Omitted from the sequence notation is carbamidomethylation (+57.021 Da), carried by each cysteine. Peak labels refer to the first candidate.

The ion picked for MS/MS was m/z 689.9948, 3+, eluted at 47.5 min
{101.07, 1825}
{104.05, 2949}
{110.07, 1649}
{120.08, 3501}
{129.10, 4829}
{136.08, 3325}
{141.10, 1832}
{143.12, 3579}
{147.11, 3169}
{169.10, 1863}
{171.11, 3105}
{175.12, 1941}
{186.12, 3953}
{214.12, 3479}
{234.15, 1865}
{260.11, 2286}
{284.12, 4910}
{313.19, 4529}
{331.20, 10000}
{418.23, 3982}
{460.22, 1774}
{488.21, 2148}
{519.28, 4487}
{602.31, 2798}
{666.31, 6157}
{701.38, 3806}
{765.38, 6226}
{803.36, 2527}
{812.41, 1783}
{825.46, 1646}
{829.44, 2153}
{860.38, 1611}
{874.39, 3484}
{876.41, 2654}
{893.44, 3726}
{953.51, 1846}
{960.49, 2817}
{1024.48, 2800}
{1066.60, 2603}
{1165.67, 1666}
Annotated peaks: 147.11: y1 +K, 234.15: y2 +S, 331.20: y3 +P, 418.23: y4 +S, 519.28: y5 +T, 666.31: y6 +M[Oxidation], 765.38: y7 +V, 893.44: y8 +Q, 1024.48: y9 +M, 171.11: b2 +VA, 860.38: b9, 129.10: y1-H2O, 313.19: y3-H2O, 602.31: y6-CH4SO, 701.38: y7-CH4SO, 829.44: y8-CH4SO, 876.41: y8-NH3, 960.49: y9-CH4SO, 143.12: a2, 141.10: int. AP-CO, 169.10: int. AP, 260.11: int. MQ, 284.12: int. PAD, 488.21: int. PADGF, 101.07: Q immonium, 104.05: M immonium, 120.08: F immonium
Likeliest peptide: VAPADGFSDLAMQVM[Oxidation]TSPSK
Confidence: very strong, 99%
Alternatives: none
Formula: C88H142N22O31S2; Error: -1.3 ppm; Intensity explained: 75%; Cleavages seen: 11 of 19; Measured neutral mass: 2066.963 Da; Residues whose order the peaks leave open: V1-A2, P3-D9, L10-A11

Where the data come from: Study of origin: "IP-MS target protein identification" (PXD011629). Sample details: material: SDS-PAGE gel band of immunoprecipitate; treatment: immunoprecipitation with monoclonal antibody; extract: antibody pull-down, in-gel digest. Digest: trypsin. Peptide fragmentation: HCD.